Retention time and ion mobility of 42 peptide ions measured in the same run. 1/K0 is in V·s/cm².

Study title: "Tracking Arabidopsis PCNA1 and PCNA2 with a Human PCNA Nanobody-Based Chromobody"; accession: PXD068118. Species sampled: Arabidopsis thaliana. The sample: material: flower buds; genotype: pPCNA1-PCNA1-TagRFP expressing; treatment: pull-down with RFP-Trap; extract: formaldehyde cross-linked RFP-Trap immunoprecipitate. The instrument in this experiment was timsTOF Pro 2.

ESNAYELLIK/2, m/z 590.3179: 47.3 min, 1/K0 0.892
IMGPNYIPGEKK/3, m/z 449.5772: 25.5 min, 1/K0 0.776
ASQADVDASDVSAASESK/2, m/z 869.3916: 15.4 min, 1/K0 1.054
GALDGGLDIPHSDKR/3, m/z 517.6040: 26.9 min, 1/K0 0.798
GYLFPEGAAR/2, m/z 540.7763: 36.7 min, 1/K0 0.849
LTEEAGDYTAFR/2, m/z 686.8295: 29.4 min, 1/K0 0.943
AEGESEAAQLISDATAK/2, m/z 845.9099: 47.8 min, 1/K0 1.053
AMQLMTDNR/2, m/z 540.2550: 22.6 min, 1/K0 0.848
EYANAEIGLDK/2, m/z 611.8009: 25.5 min, 1/K0 0.904
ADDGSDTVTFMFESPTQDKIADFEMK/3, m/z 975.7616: 69.2 min, 1/K0 1.004
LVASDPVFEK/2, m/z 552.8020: 31.6 min, 1/K0 0.853
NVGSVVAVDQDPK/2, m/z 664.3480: 22.6 min, 1/K0 0.960
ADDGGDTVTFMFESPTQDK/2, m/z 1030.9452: 56.2 min, 1/K0 1.160
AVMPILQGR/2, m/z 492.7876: 41.3 min, 1/K0 0.808
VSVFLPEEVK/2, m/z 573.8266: 49.7 min, 1/K0 0.856
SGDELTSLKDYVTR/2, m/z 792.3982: 44.4 min, 1/K0 1.025
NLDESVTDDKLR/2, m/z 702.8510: 20.5 min, 1/K0 0.987
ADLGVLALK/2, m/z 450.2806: 49.1 min, 1/K0 0.812
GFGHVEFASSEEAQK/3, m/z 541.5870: 25.0 min, 1/K0 0.841
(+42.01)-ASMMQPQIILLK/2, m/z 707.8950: 75.3 min, 1/K0 1.015
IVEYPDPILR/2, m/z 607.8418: 47.7 min, 1/K0 0.898
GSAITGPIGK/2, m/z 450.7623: 20.0 min, 1/K0 0.796
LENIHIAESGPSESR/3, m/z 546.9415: 22.7 min, 1/K0 0.762
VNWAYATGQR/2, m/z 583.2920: 26.1 min, 1/K0 0.875
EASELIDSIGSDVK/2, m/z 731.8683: 47.3 min, 1/K0 0.986
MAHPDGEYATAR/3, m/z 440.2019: 12.5 min, 1/K0 0.790
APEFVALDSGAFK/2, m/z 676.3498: 56.1 min, 1/K0 0.930
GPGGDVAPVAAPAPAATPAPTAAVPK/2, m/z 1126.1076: 41.9 min, 1/K0 1.223
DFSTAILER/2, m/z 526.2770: 45.4 min, 1/K0 0.837
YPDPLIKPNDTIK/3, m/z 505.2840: 36.4 min, 1/K0 0.832
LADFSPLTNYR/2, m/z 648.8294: 48.6 min, 1/K0 0.929
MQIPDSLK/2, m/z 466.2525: 33.3 min, 1/K0 0.808
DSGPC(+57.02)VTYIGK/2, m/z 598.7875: 24.8 min, 1/K0 0.877
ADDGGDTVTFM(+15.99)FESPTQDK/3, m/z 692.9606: 45.3 min, 1/K0 0.845
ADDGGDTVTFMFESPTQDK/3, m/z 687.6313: 56.3 min, 1/K0 0.869
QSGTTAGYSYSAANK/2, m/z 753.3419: 13.5 min, 1/K0 0.983
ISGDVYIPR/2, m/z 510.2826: 30.7 min, 1/K0 0.824
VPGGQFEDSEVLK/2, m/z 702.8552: 34.5 min, 1/K0 0.998
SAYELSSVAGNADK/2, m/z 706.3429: 25.6 min, 1/K0 0.963
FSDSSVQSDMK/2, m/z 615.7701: 17.2 min, 1/K0 0.897
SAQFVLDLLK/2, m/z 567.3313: 71.3 min, 1/K0 0.879
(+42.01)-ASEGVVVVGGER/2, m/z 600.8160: 32.8 min, 1/K0 0.946